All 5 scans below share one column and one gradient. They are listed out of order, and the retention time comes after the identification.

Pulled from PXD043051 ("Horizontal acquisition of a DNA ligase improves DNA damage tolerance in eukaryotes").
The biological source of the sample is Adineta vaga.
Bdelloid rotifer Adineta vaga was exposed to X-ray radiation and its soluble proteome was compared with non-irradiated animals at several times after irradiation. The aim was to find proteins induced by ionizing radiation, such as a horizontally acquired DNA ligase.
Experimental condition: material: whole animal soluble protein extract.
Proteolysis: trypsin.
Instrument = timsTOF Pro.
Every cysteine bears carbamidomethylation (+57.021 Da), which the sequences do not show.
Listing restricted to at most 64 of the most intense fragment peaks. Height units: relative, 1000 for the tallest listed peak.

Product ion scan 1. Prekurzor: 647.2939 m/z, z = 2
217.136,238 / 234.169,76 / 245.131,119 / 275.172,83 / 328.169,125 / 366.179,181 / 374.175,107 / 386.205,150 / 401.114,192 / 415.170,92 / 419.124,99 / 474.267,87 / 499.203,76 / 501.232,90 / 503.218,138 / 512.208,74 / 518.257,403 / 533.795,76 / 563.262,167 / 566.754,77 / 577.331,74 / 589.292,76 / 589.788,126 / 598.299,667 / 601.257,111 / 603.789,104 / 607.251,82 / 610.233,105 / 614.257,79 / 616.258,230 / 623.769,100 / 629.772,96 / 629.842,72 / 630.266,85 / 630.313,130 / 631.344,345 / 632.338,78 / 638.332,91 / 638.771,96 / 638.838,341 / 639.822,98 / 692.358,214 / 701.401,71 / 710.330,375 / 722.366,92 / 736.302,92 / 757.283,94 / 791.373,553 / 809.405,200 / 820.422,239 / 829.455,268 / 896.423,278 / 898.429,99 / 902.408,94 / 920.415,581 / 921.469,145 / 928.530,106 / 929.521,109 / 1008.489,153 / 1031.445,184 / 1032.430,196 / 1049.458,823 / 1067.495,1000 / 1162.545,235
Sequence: MLEECLNKQE
Estimated confidence: 0.99
Competing matches: n/a
Annotation:
518.257: y4
631.344: y5
791.373: y6
920.415: y7
1049.458: y8
1162.545: y9
245.131: b2
374.175: b3
503.218: b4
386.205: y3-H2O
501.232: y4-NH3
902.408: y7-H2O
1031.445: y8-H2O
1032.430: y8-NH3
217.136: a2
401.114: int EEC-H2O
419.124: int EEC
RT: 28.9 min

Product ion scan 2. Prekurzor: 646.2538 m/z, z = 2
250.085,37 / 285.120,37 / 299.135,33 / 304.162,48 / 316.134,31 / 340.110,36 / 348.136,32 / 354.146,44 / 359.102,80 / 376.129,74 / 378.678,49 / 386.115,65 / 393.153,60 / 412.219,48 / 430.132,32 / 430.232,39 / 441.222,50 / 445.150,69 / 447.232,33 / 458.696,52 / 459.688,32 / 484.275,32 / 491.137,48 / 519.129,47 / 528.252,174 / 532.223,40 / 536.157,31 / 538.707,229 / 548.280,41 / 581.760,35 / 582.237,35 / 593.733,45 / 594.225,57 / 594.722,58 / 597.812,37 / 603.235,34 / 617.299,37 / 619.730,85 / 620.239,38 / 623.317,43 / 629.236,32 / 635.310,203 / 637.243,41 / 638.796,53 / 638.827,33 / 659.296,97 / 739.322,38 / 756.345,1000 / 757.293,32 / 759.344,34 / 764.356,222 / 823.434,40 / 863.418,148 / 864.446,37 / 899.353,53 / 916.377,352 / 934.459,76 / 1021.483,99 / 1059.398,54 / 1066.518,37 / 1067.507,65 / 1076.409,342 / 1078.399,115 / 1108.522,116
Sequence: SQCCPMSHER
Estimated confidence: 0.99
Competing matches: n/a
Annotation:
304.162: y2
441.222: y3
528.252: y4
659.296: y5
756.345: y6
378.678: y6^2
916.377: y7
458.696: y7^2
1076.409: y8
538.707: y8^2
376.129: b3
536.157: b4
739.322: y6-NH3
899.353: y7-NH3
593.733: y9-H2O^2
594.225: y9-NH3^2
359.102: b3-NH3
519.129: b4-NH3
348.136: a3
637.243: precursor-H2O^2
316.134: int PMS
582.237: int PMSHE
594.722: y9-NH3^2 M+1
RT: 16.7 min

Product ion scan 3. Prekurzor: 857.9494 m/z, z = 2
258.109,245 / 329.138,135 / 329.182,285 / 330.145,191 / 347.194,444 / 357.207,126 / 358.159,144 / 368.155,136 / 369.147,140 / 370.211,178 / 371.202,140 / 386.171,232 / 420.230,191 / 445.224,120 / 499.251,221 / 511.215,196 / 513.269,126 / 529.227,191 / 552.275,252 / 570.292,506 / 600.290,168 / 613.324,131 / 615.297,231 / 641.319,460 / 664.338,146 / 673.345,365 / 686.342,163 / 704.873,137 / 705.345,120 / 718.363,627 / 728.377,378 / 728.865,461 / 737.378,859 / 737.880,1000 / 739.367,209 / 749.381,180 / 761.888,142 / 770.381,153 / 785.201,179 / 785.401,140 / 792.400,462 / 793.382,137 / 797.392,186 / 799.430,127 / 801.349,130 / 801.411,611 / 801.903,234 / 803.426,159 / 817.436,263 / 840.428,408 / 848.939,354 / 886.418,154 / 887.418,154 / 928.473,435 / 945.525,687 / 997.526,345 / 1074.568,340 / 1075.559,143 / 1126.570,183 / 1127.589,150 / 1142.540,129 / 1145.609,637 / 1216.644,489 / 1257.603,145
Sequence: IQQEAAEKVEEIEAK
Estimated confidence: 0.99
Competing matches: n/a
Annotation:
347.194: y3
718.363: y6
817.436: y7
945.525: y8
1074.568: y9
1145.609: y10
1216.644: y11
673.345: y12^2
737.378: y13^2
801.411: y14^2
370.211: b3
499.251: b4
570.292: b5
641.319: b6
770.381: b7
997.526: b9
1126.570: b10
749.381: b13^2
329.182: y3-H2O
799.430: y7-H2O
1127.589: y10-H2O
664.338: y12-H2O^2
728.377: y13-H2O^2
728.865: y13-NH3^2
792.400: y14-H2O^2
552.275: b5-H2O
848.939: precursor-H2O^2
258.109: int QE
368.155: int QQE-H2O
386.171: int QQE
737.880: y13^2 M+1
RT: 32.7 min

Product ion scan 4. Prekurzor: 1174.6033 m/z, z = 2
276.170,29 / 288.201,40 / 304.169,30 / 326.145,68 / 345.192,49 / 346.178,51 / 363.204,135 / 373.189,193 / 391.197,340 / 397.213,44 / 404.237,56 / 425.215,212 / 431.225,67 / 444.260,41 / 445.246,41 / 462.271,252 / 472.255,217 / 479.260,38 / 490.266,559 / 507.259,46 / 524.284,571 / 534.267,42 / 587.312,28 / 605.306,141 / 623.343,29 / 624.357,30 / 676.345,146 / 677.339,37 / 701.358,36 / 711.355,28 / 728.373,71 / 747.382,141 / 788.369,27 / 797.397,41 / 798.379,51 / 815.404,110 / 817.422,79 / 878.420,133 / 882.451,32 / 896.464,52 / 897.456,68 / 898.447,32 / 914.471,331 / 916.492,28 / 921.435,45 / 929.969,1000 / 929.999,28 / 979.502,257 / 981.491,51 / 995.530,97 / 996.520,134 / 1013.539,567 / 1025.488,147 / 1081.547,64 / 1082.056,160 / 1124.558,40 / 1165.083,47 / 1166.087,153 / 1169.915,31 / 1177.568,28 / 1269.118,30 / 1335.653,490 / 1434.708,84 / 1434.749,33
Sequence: GIGYVPNNVVPNVFMAAAMDLR
Estimated confidence: 0.99
Competing matches: n/a
Annotation:
288.201: y2
534.267: y4
605.306: y5
676.345: y6
747.382: y7
878.420: y8
1025.488: y9
1124.558: y10
1335.653: y12
1434.708: y13
929.969: y17^2
979.502: y18^2
391.197: b4
490.266: b5
587.312: b6
701.358: b7
815.404: b8
914.471: b9
1013.539: b10
373.189: b4-H2O
472.255: b5-H2O
797.397: b8-H2O
798.379: b8-NH3
896.464: b9-H2O
995.530: b10-H2O
996.520: b10-NH3
363.204: a4
462.271: a5
1166.087: precursor-NH3^2
326.145: int PNN
425.215: int VPNN
524.284: int PNNVV
RT: 96.8 min

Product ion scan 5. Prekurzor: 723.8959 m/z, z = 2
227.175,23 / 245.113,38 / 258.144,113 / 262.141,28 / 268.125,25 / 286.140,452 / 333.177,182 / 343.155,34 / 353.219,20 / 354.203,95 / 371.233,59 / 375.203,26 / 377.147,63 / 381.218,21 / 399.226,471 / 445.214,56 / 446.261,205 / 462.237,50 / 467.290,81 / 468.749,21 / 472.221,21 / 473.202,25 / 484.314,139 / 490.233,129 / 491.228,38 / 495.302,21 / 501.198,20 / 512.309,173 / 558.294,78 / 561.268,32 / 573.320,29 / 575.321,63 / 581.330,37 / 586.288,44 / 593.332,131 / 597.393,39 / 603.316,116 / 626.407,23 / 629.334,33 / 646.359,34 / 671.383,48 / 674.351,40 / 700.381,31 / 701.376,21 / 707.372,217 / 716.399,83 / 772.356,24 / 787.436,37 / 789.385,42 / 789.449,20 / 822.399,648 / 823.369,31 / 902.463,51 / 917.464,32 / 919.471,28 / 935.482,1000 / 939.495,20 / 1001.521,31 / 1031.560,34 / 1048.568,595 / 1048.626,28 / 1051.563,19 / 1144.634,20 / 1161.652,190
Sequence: DGLLLLN(+0.98)NFLADK
Estimated confidence: 0.98
Competing matches: n/a
Annotation:
262.141: y2
333.177: y3
446.261: y4
593.332: y5
707.372: y6
822.399: y7
935.482: y8
1048.568: y9
1161.652: y10
581.330: y10^2
286.140: b3
399.226: b4
512.309: b5
245.113: y2-NH3
575.321: y5-H2O
1144.634: y10-NH3
381.218: b4-H2O
258.144: a3
484.314: a5
227.175: int LL
375.203: int NFL
377.147: int N(+0.98)NF
490.233: int LN(+0.98)NF
RT: 95.8 min